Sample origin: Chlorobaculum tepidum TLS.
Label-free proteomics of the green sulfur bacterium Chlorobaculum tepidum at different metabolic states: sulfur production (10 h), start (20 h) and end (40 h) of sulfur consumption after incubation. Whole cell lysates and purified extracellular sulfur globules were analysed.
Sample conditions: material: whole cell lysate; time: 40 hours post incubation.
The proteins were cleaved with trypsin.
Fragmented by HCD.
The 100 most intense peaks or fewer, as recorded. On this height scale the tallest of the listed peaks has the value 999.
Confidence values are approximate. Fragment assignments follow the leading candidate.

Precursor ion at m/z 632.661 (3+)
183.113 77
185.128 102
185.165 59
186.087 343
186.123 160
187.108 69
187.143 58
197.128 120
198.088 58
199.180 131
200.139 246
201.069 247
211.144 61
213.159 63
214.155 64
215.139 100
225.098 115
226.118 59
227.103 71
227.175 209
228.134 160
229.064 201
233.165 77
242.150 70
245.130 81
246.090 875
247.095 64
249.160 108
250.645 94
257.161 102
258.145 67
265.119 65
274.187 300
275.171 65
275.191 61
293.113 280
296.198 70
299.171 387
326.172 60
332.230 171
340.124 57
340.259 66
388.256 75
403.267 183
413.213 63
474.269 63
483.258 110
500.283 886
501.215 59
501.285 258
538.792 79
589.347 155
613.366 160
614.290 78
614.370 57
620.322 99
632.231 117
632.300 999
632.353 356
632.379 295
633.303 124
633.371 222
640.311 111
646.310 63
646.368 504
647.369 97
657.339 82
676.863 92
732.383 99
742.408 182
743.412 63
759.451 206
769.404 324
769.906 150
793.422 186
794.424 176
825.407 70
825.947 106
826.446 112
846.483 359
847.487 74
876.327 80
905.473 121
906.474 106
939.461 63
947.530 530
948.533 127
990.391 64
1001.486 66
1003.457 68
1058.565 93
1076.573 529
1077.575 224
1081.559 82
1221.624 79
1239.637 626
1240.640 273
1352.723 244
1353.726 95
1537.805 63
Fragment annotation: 246.090 [b2], 1239.637 [y11], 947.530 [y9], 1076.573 [y10], 646.368 [y6], 299.171 [int IGQ], 846.483 [y8], 186.087 [int GQ], 769.404 [y14^2+], 293.113 [int YE], 1240.640 [y11 M+1], 200.139 [int NI-CO], 1352.723 [y12], 1077.575 [y10 M+1], 759.451 [y7], 229.064 [b2-NH3], 403.267 [y4], 332.230 [y3], 186.123 [int GK], 228.134 [int NI], 589.347 [y5], 769.906 [y14^2+ M+1], 948.533 [y9 M+1], 826.446 [y15^2+ M+1], 640.311 [b6-NH3], 825.947 [y15^2+], 257.161 [int AGK], 620.322 [y11^2+], 732.383 [y13-NH3^2+], 647.369 [y6 M+1], 1353.726 [y12 M+1], 1058.565 [y10-H2O], 676.863 [y12^2+], 657.339 [b6], 1221.624 [y11-H2O], 538.792 [y10^2+], 847.487 [y8 M+1], 242.150 [int QL], 258.145 [int SLG], 265.119 [int YE-CO], 214.155 [int QL-CO], 247.095 [b2 M+1], 474.269 [y9^2+], 1537.805 [y14], 413.213 [int NIGQ]
Candidate: MNIGQLYETSLGWAGKK - 0.99
Formula: C85H134N22O25S
Monoisotopic mass: 1894.9611 Da
Intensity explained: 54%
Bonds covered: 12 of 16
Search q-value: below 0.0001
Species: Chlorobaculum tepidum
Precursor neutral mass: 1894.961 Da